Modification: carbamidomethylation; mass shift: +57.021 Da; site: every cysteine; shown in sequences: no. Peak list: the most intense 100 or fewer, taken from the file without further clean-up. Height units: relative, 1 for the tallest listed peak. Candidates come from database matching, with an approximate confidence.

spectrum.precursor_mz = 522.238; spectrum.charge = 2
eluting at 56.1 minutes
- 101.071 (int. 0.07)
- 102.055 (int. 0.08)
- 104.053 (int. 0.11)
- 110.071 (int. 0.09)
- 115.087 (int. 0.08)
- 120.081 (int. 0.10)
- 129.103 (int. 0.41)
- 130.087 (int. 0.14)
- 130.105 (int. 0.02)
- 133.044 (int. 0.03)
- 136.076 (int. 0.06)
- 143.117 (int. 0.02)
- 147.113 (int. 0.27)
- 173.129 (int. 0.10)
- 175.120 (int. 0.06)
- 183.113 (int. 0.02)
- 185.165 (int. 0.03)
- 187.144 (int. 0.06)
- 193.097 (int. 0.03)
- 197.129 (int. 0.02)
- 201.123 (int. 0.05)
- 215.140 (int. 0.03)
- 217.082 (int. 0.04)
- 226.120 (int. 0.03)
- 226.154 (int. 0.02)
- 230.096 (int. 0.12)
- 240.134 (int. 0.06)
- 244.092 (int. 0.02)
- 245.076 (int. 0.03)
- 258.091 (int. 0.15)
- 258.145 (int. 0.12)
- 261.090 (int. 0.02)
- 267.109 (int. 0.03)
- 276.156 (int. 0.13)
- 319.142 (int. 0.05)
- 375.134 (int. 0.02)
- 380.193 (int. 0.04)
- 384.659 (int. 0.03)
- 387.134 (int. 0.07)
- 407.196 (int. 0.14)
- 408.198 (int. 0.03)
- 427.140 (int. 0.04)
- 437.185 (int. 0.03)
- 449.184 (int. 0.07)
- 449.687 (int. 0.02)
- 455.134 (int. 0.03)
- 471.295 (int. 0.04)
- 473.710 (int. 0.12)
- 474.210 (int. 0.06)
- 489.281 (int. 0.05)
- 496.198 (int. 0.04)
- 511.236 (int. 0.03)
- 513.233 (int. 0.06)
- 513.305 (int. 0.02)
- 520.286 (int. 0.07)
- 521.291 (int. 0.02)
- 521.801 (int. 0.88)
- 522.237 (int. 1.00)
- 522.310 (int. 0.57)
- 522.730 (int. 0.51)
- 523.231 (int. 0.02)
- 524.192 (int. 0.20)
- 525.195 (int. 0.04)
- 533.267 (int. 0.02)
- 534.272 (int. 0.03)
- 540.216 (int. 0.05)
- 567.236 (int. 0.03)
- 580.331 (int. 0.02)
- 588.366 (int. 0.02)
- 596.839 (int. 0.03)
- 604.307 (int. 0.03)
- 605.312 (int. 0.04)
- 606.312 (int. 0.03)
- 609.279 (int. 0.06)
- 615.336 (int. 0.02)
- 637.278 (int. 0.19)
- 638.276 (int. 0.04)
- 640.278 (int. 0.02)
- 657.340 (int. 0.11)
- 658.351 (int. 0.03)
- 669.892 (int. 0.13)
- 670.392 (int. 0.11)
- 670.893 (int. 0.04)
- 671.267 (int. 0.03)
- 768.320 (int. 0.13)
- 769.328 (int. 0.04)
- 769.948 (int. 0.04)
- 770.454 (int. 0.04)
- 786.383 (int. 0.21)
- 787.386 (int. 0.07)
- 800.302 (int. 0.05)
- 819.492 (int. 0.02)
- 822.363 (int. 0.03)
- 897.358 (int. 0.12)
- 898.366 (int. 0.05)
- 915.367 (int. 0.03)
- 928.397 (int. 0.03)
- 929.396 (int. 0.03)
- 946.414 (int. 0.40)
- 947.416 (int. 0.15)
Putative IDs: {"PCEHIMEK": "near certain, 99%"}
PTMs: only the fixed ones
Matched intensity: 58%
Bonds covered: 7 of 7
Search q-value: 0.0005
Termini: one end was not made by the enzyme
Order not shown by the fragments: none
Marked peaks: 102.055 E immonium, 104.053 M immonium, 110.071 H immonium, 129.103 y1-H2O, 130.087 y1-NH3, 130.105 y1-H2O 13C, 133.044 C(cam) immonium, 147.113 y1, 230.096 a2, 258.091 b2, 258.145 y2-H2O, 261.090 internal ME, 267.109 internal EH, 276.156 y2, 319.142 b5++, 380.193 internal EHI, 384.659 b6++, 387.134 b3, 407.196 y3, 408.198 y3 13C, 427.140 internal CEH, 449.184 b7++, 449.687 b7++ 13C, 473.710 y7++, 474.210 y7++ 13C, 496.198 a4, 511.236 internal EHIM, 513.233 precursor-H2O++, 520.286 y4, 521.291 y4 13C, 522.237 precursor++, 524.192 b4, 525.195 b4 13C, 609.279 a5, 637.278 b5, 638.276 b5 13C, 657.340 y5, 768.320 b6, 769.328 b6 13C, 786.383 y6, 787.386 y6 13C, 897.358 b7, 898.366 b7 13C, 928.397 y7-H2O, 929.396 y7-H2O 13C, 946.414 y7, 947.416 y7 13C

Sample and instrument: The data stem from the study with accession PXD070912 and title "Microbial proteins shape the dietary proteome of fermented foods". The sample: material: tempeh; extract: SDS lysate, S-Trap tryptic peptides. The peptides result from digestion with trypsin. Instrument: Orbitrap Exploris 480, HCD.